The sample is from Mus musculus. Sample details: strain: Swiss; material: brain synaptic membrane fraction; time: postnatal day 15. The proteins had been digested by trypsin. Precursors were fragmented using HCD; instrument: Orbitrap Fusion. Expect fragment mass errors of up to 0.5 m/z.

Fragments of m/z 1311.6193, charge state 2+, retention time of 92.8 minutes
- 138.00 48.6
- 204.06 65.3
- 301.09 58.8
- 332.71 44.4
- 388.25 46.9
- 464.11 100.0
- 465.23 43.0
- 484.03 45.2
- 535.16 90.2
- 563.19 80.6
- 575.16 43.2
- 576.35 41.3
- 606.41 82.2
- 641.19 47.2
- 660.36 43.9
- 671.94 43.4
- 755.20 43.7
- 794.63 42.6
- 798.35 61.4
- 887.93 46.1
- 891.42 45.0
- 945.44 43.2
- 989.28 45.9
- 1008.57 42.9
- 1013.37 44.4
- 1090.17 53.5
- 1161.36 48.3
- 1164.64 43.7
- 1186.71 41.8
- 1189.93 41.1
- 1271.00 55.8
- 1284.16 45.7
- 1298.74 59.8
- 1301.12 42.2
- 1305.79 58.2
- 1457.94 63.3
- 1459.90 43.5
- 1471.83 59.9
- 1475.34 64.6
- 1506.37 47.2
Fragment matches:
- b3+, 464.11
- y4+, 535.16
- y5+, 606.41
- b4+, 563.19
- y14+, 1471.83
- b2+, 301.09
- y3+, 388.25
- y8+, 891.42
- y11+, 1164.64
- b3+ 13C, 465.23
First choice: WNYVSTLASEGSYGESGVEAFIQK
Probability: 90%
Modifications: none
Theoretical neutral mass: 2621.2286 Da
Bond coverage: 9 of 23
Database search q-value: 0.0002
From protein: Metabotropic glutamate receptor 4 (Grm4, Q68EF4)
Residues: 218-241
Protein's organism: Mus musculus
Neutral mass: 2621.224 Da
Order not shown by the fragments: W1-N2, S5-E10, G11-Y13, G14-S16, G17-E19, I22-K24